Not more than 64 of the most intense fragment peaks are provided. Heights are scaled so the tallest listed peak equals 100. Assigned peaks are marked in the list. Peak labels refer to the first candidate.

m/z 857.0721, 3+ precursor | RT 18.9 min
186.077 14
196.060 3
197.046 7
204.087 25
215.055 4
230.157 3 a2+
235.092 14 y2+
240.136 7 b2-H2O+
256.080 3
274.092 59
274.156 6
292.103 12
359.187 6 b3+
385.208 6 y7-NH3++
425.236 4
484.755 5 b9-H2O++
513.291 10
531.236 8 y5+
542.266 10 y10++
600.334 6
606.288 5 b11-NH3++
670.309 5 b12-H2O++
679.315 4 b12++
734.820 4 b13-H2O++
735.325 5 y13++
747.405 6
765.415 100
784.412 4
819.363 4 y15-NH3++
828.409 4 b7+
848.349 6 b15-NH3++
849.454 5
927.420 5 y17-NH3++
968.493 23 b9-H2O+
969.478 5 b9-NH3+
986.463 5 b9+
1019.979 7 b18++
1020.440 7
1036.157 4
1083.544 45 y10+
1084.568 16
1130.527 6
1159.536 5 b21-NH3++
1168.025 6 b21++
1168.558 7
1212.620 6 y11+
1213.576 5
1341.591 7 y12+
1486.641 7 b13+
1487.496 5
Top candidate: EKTPKDESANQEEPEARVPAQSE
Est. probability: 90%
Not ruled out: -
Molecular formula: C105H169N31O44
Precursor mass error: +0.2 ppm
Cleavages seen: 9 of 22
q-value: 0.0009
Precursor neutral mass: 2568.194 Da
Order not fixed by the main ion series: E1-T3, P4-E7, S8-A9, P14-V18, P19-Q21, S22-E23

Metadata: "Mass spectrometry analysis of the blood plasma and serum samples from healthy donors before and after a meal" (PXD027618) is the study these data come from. Organism: Homo sapiens. Experimental condition: material: blood serum; clinical group: healthy; extract: endogenous peptides (below 10 kDa ultrafiltrate, C18 desalted). A protease was not used on the sample before the peptides were measured. Acquired on Q Exactive HF.